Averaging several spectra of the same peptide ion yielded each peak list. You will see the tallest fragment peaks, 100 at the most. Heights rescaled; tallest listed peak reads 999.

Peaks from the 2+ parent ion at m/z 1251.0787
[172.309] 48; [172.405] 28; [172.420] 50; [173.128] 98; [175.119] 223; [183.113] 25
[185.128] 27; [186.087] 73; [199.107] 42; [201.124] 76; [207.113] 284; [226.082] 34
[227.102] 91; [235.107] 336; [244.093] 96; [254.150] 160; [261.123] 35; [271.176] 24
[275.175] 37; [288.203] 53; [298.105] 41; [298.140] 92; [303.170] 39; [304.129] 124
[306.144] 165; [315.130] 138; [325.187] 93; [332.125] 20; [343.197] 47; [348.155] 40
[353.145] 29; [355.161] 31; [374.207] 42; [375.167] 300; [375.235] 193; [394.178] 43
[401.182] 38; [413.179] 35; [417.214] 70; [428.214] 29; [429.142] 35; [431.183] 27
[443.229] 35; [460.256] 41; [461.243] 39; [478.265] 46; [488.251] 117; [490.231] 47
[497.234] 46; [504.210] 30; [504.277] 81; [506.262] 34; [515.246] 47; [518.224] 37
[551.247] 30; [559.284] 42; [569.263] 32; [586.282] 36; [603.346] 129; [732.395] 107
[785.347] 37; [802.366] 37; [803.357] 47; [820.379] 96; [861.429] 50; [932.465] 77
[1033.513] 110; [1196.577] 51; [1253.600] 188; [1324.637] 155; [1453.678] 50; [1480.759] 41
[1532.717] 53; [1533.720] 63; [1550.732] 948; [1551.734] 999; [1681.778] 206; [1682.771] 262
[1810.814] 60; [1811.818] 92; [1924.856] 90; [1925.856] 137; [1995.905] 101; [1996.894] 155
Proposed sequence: AYASIANEMPEAGYTAEEVESIR (prob. 0.99)
Monoisotopic mass: 2500.1428 Da; Matched intensity: 83%; Cleavages seen: 20 of 22; Order not fixed by the main ion series: A1-Y2, S4-I5
Interpreted peaks: 173.128: int(SI-CO) | 175.119: y1 | 183.113: int(SI-H2O) | 185.128: int(IA) | 186.087: int(AN) | 199.107: int(PE-CO) | 201.124: int(SI) | 207.113: a2 | 226.082: int(NE-H2O) | 227.102: int(PE) | 235.107: b2 | 244.093: int(NE) | 271.176: y2-NH3 | 288.203: y2 | 298.140: int(PEA) | 306.144: b3 | 315.130: int(ANE) | 343.197: int(ASIA) | 355.161: int(PEAG) | 375.167: b4-H2O | 375.235: y3 | 428.214: int(IANE) | 431.183: int(TAEE) | 478.265: a5 | 488.251: b5-H2O | 504.277: y4 | 506.262: b5 | 518.224: int(PEAGY) | 559.284: b6-H2O | 603.346: y5 | 732.395: y6 | 802.366: b8-H2O | 803.357: b8-NH3 | 820.379: b8 | 861.429: y7 | 932.465: y8 | 1033.513: y9 | 1196.577: y10 | 1253.600: y11 | 1324.637: y12 | 1453.678: y13 | 1532.717: y14-H2O | 1533.720: y14-H2O isotope | 1550.732: y14 | 1551.734: y14 isotope | 1681.778: y15 | 1682.771: y15 isotope | 1810.814: y16 | 1811.818: y16 isotope | 1924.856: y17 | 1925.856: y17 isotope | 1995.905: y18 | 1996.894: y18 isotope

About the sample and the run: Taxon: Escherichia coli. The spectra were recorded with HCD fragmentation.